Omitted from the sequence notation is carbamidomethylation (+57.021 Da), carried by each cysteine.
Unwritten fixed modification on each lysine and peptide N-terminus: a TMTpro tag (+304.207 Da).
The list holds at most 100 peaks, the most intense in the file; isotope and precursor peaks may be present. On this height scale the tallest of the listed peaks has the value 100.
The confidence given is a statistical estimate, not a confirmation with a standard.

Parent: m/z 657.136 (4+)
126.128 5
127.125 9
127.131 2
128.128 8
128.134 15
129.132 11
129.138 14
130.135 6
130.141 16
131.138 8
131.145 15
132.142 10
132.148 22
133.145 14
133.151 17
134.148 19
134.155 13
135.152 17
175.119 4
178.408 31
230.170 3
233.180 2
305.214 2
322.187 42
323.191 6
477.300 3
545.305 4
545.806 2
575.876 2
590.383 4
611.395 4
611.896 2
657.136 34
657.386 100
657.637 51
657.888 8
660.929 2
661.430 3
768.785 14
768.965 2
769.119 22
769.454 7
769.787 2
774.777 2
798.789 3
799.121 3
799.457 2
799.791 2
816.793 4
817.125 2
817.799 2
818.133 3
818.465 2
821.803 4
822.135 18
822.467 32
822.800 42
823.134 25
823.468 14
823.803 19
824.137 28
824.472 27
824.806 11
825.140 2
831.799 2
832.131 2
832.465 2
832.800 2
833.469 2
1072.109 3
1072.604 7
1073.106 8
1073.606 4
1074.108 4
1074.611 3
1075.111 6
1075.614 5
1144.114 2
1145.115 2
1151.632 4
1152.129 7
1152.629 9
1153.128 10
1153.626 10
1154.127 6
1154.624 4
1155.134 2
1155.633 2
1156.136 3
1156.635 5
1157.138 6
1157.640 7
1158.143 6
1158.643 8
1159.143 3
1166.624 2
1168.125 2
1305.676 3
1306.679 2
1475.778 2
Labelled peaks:
y1	175.119
y2	322.187
y6²⁺	545.305
y8	1305.676
y10	1475.778
y13²⁺	1075.111
b2	477.300
b3	590.383
b5²⁺	575.876
b6²⁺	611.395
b7²⁺	660.929
b9²⁺	768.965
b13³⁺	768.785
p⁴⁺	657.136
cleaved tag	305.214
reporter ion	126.128
reporter ion	127.125
reporter ion	127.131
reporter ion	128.128
reporter ion	128.134
reporter ion	129.132
reporter ion	129.138
reporter ion	130.135
reporter ion	130.141
reporter ion	131.138
reporter ion	131.145
reporter ion	132.142
reporter ion	132.148
reporter ion	133.145
reporter ion	133.151
reporter ion	134.148
reporter ion	134.155
reporter ion	135.152
y2+i	323.191
y6²⁺+i	545.806
b6²⁺+i	611.896
p⁴⁺+i	657.386
p⁴⁺+2i	657.637
p⁴⁺+3i	657.888
b7²⁺+i	661.430
b13³⁺+i	769.119
b13³⁺+2i	769.454
b13³⁺+3i	769.787
y13²⁺+i	1075.614
y8+i	1306.679
Potential peptides:
1. TAIQKAVSEGYKDFR: almost certain, 99%
Mods: only the fixed ones | Share of listed intensity explained: 57% | Backbone bonds with an ion: 8 of 14 | Protein match: Cytidine deaminase (CDA, P32320) | Position in protein: 69-83 | Species: Homo sapiens | Measured neutral mass: 2624.515 Da

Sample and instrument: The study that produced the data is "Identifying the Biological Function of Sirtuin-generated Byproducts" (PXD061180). The biological material was derived from Homo sapiens. Experimental condition: strain: HCT116; material: cell lysate; extract: soluble fraction after 48-58 °C heat gradient; multiplexed treatments: water control, O-acetyl-ADP-ribose, ADP-ribose, nicotinamide, NAD, AMP (1 mM each). Digestion: trypsin. Instrument = Orbitrap Fusion Lumos; fragmentation = HCD.